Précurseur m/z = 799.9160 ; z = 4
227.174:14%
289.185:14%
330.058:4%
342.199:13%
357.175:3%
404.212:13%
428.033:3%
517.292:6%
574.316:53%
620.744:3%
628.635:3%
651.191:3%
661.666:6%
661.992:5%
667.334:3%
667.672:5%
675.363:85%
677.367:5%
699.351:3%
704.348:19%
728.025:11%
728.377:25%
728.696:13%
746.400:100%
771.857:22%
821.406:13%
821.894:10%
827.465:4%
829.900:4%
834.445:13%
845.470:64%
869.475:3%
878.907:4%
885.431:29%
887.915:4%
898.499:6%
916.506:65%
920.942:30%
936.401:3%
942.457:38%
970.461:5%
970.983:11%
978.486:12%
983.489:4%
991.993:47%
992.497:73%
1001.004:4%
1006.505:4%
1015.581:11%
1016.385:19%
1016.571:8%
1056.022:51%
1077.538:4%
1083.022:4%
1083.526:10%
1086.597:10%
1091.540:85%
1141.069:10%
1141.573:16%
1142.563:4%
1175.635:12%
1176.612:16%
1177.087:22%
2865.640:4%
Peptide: LLDPPLHEFLPHTEEDVQAVAVATGLDAAK
Chance of being right: 0.99
Modified residues: none | Precursor mass error: -3.2 ppm | Explained intensity: 77% | Taxon: Caulobacter vibrioides | Order not fixed by the main ion series: P4-E8, F9-L10, P11-D16, A28-K30
What each peak is: 289.185 (y3); 404.212 (y4); 517.292 (y5); 574.316 (y6); 675.363 (y7); 746.400 (y8); 845.470 (y9); 916.506 (y10); 1015.581 (y11); 1086.597 (y12); 1141.573 (y22++); 227.174 (b2); 342.199 (b3); 1175.635 (b10); 942.457 (b16++); 628.635 (b16+++); 991.993 (b17++); 661.666 (b17+++); 1056.022 (b18++); 704.348 (b18+++); 1091.540 (b19++); 728.025 (b19+++); 1141.069 (b20++); 728.377 (y8-H2O); 827.465 (y9-H2O); 898.499 (y10-H2O); 885.431 (y18-H2O++); 1083.022 (b19-NH3++); 357.175 (internal GLDA); 992.497 (b17++ 13C); 1083.526 (b19-NH3++ 13C)

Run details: The sample under study is from Caulobacter vibrioides NA1000. The sample: strain: NA1000; material: cells; genotype: wild type; time: exponential phase; medium: PYE; extract: SCX fraction, IMAC phosphopeptide enrichment. Digestion was done with trypsin. The fragmentation method was HCD, and the measurements were made on Q Exactive.